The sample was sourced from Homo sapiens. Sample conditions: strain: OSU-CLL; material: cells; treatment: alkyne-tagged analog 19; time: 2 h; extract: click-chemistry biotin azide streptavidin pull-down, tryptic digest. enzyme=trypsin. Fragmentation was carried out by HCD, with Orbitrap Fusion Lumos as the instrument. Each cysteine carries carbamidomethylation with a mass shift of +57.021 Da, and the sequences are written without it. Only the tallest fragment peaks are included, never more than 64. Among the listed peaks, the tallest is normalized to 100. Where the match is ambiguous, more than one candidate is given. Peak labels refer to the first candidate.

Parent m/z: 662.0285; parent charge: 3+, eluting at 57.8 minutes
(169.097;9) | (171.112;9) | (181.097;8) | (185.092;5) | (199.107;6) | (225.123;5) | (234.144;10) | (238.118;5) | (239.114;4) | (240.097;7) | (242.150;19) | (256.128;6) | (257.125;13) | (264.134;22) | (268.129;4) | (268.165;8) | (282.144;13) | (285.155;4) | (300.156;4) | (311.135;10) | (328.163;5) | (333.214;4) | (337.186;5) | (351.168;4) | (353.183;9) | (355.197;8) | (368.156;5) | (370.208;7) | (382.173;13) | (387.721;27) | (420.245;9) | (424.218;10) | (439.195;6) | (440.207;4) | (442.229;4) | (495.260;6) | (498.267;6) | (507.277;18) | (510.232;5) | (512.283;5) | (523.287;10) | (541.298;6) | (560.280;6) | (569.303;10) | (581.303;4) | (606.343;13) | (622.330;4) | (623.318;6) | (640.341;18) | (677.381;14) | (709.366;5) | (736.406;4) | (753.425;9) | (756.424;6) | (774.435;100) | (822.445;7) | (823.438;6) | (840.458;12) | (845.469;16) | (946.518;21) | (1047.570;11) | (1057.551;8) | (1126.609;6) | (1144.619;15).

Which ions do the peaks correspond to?
234.144: y2, 333.214: y3, 420.245: y4, 507.277: y5, 606.343: y6, 677.381: y7, 774.435: y8, 387.721: y8++, 845.469: y9, 946.518: y10, 1047.570: y11, 1144.619: y12, 242.150: b2, 370.208: b3, 498.267: b4, 569.303: b5, 640.341: b6, 753.425: b7, 840.458: b8, 756.424: y8-H2O, 1126.609: y12-H2O, 225.123: b2-NH3, 353.183: b3-NH3, 622.330: b6-H2O, 623.318: b6-NH3, 822.445: b8-H2O, 823.438: b8-NH3, 169.097: int. AP, 171.112: int. AV, 181.097: int. PT-H2O, 185.092: int. SP, 199.107: int. PT, 257.125: int. QQ, 268.165: int. PAV, 282.144: int. PTT-H2O, 300.156: int. PTT, 328.163: int. QQA, 355.197: int. PAVS, 442.229: int. PAVSS, 541.298: int. PAVSSV

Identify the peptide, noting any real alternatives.
- LQQQAALSPTTAPAVSSVSK (confident)

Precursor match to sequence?
Expected m/z 662.0285; deviation 0.0 ppm.